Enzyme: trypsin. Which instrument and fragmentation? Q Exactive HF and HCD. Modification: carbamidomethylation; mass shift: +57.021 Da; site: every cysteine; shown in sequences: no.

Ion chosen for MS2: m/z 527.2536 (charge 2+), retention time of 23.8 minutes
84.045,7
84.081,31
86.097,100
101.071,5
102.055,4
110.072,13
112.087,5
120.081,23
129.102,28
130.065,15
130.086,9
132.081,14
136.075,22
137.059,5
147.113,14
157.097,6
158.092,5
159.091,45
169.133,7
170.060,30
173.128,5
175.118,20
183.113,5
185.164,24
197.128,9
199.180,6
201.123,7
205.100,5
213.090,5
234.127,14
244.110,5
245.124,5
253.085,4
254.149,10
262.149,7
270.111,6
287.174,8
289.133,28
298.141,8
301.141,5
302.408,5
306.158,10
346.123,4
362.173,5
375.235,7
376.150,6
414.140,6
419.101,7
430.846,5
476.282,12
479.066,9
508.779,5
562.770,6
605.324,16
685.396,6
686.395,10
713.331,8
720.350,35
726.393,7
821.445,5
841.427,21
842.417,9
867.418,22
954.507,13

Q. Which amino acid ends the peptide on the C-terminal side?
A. That is arginine (R).

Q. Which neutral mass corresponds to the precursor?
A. The m/z less the proton mass (1.00728), all multiplied by 2, is 1052.493 Da.

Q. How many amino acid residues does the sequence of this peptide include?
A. Length: 8 residues.

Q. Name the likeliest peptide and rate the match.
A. WFDETISR
Conf.: 0.99

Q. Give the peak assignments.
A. 175.118 is y1, 262.149 is y2, 375.235 is y3, 476.282 is y4, 605.324 is y5, 720.350 is y6, 867.418 is y7, 158.092 is y1-NH3, 245.124 is y2-NH3, 306.158 is a2, 346.123 is int DET, 84.045 is Imm-E-H2O, 86.097 is Imm-L/I, 102.055 is Imm-E, 112.087 is Imm-R-NH3, 120.081 is Imm-F, 159.091 is Imm-W

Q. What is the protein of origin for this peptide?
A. Nucleolar pre-ribosomal-associated protein 1 (URB1, P34241), residues 652 to 659.

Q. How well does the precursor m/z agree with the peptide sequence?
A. theoretical_mz=527.2536; error=-0.1 ppm.

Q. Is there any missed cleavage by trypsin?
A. No, none.

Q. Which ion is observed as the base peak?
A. For m/z 86.097, the assignment is Imm-L/I: the immonium ion of leucine or isoleucine.